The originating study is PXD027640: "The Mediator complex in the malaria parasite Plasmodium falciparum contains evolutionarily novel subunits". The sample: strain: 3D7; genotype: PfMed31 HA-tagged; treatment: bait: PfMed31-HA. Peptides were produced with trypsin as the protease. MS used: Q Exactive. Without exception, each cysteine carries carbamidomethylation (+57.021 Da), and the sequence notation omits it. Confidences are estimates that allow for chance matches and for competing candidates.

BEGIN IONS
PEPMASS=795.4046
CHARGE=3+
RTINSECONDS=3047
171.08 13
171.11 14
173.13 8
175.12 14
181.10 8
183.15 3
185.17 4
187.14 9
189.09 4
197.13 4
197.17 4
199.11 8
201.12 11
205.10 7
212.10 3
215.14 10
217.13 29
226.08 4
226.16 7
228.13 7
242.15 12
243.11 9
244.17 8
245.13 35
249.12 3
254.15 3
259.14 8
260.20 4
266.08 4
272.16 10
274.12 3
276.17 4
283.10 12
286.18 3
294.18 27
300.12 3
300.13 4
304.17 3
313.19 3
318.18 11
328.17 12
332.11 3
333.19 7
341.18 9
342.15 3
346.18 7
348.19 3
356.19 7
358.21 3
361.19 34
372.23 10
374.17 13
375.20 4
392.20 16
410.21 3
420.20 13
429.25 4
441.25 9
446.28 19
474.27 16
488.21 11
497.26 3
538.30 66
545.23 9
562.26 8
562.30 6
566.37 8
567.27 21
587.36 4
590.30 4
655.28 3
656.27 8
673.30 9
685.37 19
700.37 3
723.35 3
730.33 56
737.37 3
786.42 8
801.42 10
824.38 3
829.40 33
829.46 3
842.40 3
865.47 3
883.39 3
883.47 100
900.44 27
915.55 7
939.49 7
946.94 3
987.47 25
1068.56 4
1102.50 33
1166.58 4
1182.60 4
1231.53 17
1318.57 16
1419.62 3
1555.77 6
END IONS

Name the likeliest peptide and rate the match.
GVFGIIQNPFENGQPTFPFFK (99%)

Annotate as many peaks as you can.
276.17 a(3), 294.18 y(2), 300.13 int NGQ, 304.17 b(3), 318.18 int FGI, 328.17 int PTF-H2O, 333.19 a(4), 346.18 int PTF, 356.19 int IQN, 361.19 b(4), 374.17 int PFE, 392.20 int FPF, 441.25 y(3), 446.28 a(5), 474.27 b(5), 488.21 int NPFE, 497.26 y(8)-H2O++, 538.30 y(4), 545.23 int PFENG, 587.36 b(6), 590.30 int PTFPF, 673.30 int PFENGQ, 685.37 y(5), 737.37 int PTFPFF, 786.42 y(6), 829.46 b(8), 865.47 y(7)-H2O, 883.47 y(7), 1068.56 y(9), 1182.60 y(10), 1555.77 y(13)

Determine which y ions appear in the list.
y2, y3, y4, y5, y6, y7, y9, y10 and y13.